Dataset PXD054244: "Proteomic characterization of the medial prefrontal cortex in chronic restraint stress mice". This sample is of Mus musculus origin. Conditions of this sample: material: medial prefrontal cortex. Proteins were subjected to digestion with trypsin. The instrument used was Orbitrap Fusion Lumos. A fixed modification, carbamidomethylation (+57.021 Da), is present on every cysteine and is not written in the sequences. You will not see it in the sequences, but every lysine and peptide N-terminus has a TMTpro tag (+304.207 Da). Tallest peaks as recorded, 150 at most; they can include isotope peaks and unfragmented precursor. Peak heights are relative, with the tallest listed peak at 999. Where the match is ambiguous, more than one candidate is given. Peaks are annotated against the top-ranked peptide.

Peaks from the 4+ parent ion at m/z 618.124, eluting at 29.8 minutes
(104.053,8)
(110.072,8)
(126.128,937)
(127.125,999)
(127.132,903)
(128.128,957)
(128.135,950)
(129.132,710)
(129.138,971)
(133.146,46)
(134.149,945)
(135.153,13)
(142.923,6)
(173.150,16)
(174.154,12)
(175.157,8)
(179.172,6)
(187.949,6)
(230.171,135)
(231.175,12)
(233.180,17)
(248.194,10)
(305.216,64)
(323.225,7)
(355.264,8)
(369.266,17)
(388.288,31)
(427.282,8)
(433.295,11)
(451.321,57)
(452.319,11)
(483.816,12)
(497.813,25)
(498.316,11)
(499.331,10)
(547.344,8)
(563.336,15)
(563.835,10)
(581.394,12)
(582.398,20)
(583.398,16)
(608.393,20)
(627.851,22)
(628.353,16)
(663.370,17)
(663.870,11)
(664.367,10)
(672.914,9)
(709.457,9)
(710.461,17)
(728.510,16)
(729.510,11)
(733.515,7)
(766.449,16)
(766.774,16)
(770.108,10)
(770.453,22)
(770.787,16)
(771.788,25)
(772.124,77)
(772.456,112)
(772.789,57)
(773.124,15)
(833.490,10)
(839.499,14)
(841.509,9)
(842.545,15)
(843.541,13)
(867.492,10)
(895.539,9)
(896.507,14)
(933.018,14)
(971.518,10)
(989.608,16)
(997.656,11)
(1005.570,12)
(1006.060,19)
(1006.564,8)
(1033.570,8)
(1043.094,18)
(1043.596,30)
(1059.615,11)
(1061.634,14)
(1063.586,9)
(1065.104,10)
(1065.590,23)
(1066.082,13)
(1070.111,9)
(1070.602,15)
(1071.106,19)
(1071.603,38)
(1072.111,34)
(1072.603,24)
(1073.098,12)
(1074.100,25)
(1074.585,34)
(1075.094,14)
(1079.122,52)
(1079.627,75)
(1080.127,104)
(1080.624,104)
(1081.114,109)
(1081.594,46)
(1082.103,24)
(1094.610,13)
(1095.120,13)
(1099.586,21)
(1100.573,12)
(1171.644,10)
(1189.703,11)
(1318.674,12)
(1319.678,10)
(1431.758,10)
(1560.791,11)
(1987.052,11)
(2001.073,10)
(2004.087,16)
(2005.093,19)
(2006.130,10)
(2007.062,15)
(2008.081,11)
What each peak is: 104.053 (imm M), 126.128 (reporter), 127.125 (reporter), 127.132 (reporter), 128.128 (reporter), 128.135 (reporter), 129.132 (reporter), 129.138 (reporter), 133.146 (reporter), 134.149 (reporter), 135.153 (reporter), 305.216 (tag ion), 369.266 (b1++), 433.295 (b2++), 451.321 (y1+), 497.813 (b3++), 498.316 (b3++ 13C), 499.331 (y3++), 563.336 (b4++), 563.835 (b4++ 13C), 608.393 (y5++), 627.851 (b5++), 628.353 (b5++ 13C), 663.370 (b6++), 663.870 (b6++ 13C), 664.367 (b6++ 13C2), 672.914 (y6++), 997.656 (y3+)
Leading candidate: KQEMEAFNKK - 99%
PTMs: only the fixed ones; Formula: C86[13C]28H189N19[15N]8O29S; Theoretical neutral mass: 2468.4567 Da; Bond coverage: 8 of 9; Protein: Spectrin beta chain (Sptbn2, Q68FG2); Residues: 2228-2237; Measured neutral mass: 2468.467 Da